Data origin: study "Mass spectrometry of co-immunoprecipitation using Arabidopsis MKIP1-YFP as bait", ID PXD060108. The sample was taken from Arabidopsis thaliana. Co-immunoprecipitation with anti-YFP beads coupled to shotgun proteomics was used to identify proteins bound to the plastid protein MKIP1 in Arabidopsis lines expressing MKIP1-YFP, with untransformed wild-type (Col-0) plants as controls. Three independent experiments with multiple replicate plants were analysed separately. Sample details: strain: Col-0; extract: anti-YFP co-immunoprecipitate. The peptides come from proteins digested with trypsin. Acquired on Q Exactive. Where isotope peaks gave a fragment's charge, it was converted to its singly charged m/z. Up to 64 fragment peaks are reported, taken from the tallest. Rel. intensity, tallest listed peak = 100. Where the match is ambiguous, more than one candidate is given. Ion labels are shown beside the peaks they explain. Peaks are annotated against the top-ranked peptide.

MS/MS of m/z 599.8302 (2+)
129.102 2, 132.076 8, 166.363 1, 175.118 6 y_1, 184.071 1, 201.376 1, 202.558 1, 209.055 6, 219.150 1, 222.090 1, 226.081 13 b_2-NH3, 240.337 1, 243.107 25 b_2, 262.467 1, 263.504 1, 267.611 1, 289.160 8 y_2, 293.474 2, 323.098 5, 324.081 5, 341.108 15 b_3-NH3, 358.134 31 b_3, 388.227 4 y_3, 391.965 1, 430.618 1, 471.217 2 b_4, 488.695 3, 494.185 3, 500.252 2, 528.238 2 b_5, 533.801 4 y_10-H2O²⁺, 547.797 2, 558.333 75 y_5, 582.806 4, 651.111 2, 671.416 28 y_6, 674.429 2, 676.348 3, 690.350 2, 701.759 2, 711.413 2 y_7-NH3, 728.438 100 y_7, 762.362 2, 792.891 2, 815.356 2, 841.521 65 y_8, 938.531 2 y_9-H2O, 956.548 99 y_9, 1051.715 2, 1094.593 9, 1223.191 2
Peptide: NQDLGIGLVNR (99%)
PTMs: none | Precursor mass error: -0.6 ppm | Share of listed intensity explained: 85% | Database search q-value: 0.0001 | From protein: DNA-directed RNA polymerase subunit beta'' (rpoC2, P56764) | Taxon: Arabidopsis thaliana | Neutral mass: 1197.646 Da | Order taken from the database: N1-Q2, G7-L8